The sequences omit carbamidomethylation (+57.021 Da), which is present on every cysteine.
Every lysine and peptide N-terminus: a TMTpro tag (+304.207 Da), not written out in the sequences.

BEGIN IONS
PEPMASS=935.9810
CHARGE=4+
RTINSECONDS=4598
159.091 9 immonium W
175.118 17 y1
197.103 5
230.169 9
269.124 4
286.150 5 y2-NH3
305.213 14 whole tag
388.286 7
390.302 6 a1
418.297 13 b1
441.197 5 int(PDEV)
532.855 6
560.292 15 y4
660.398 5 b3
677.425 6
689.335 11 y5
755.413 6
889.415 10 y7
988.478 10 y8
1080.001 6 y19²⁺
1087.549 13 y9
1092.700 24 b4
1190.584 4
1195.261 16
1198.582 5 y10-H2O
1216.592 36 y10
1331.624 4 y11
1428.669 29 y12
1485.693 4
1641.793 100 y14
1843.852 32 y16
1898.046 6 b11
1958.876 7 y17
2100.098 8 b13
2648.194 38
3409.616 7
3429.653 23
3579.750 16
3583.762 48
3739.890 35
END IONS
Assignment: IQNKPYTETVDSDGRPDEVVAEEAWQR
Probability correct: 0.99
Other candidates: nothing close
Theoretical neutral mass: 3739.8939 Da
Share of listed intensity explained: 62%
Bond coverage: 16 of 26
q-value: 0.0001
From protein: Ubiquitin carboxyl-terminal hydrolase 19 (Usp19, Q3UJD6)
Neutral mass: 3739.895 Da
Order not fixed by the main ion series: Q2-N3, P5-E8, T9-V10, S12-D13, G14-R15, A21-E22, A24-Q26

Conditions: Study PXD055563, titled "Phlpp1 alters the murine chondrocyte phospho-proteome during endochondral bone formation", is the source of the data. Organism: Mus musculus. The sample: material: chondrocytes; extract: total protein (unenriched); fraction: 11. Protease used: trypsin. Spectra were acquired on Orbitrap Fusion Lumos.